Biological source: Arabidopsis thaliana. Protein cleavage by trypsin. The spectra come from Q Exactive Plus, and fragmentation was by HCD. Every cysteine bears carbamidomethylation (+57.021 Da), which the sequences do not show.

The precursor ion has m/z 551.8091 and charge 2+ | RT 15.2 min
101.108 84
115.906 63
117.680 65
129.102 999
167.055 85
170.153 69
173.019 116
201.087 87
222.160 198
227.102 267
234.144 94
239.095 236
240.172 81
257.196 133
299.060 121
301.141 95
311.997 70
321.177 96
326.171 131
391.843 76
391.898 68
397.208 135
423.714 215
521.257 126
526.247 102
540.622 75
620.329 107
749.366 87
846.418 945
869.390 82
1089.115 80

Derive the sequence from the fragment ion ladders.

Precursor at m/z 551.8091 and 2+, hence neutral mass 1101.604 Da.

For the y series, read from the C-terminus and start from water plus a proton (19.018):
y2 234.144: +215.126 = a gap, perhaps K + S
y3 321.177: +87.033 = S
y5 521.257: +200.080 = a gap, perhaps A + E
y6 620.329: +99.072 = V
y7 749.366: +129.037 = E
y8 846.418: +97.052 = P
MH+ - last y ion: 256.19 = possibly K + K

Putting the steps together: <gap 256.19>PEV<gap 200.080>S<gap 215.126>. This is not a full sequence.

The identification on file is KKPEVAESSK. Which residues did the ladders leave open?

KK weighs 256.190, for the gap of 256.19.
AE weighs 200.080, for the gap of 200.080.
SK weighs 215.127, for the gap of 215.126.
Its calculated mass is 1101.603 Da, and the precursor gives 1101.604.

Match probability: 0.99
Peak assignments: 101.108 -> a1, 129.102 -> y1-H2O, 234.144 -> y2, 240.172 -> b2-NH3, 257.196 -> b2, 321.177 -> y3, 326.171 -> int PEV, 397.208 -> int PEVA, 423.714 -> y8(2+), 521.257 -> y5, 526.247 -> int PEVAE, 620.329 -> y6, 749.366 -> y7, 846.418 -> y8